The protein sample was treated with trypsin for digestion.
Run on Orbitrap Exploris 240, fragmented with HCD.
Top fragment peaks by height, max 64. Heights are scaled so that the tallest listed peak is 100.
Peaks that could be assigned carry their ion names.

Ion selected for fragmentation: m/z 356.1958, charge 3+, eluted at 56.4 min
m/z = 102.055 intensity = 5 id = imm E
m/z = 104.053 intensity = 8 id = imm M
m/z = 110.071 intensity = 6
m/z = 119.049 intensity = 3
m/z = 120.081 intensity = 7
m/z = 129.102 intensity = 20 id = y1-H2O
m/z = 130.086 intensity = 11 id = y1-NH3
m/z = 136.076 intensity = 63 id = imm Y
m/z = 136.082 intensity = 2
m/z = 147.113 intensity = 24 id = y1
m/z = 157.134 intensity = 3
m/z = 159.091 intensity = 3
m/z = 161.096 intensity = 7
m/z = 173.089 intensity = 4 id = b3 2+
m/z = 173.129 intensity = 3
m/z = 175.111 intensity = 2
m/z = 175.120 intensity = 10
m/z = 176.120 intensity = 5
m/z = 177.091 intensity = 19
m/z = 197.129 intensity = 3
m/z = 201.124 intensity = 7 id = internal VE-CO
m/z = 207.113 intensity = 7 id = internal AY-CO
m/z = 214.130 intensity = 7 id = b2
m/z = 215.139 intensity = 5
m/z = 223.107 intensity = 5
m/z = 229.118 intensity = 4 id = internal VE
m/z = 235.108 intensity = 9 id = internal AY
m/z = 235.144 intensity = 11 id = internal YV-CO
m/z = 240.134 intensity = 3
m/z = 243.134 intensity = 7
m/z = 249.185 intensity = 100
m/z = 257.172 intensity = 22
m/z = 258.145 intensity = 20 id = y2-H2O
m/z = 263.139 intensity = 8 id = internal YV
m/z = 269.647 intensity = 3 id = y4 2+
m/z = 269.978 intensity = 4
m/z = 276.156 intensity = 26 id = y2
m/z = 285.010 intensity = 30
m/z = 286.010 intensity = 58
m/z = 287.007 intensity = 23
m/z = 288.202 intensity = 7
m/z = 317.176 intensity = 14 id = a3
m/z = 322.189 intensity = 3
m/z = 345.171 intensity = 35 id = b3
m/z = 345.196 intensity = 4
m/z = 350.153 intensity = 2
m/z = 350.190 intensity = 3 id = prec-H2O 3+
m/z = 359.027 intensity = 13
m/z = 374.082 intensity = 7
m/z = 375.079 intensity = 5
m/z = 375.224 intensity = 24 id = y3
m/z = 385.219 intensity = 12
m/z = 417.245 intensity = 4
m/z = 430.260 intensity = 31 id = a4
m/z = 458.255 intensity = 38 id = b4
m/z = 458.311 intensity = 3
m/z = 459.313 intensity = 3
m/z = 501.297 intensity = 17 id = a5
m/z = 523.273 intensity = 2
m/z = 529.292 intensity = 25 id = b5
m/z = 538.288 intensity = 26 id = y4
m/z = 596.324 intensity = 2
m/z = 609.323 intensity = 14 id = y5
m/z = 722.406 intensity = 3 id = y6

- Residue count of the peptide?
  It has 9 residues.

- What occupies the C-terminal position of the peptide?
  Lysine, K.

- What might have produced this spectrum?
  RGMLAYVEK (99%)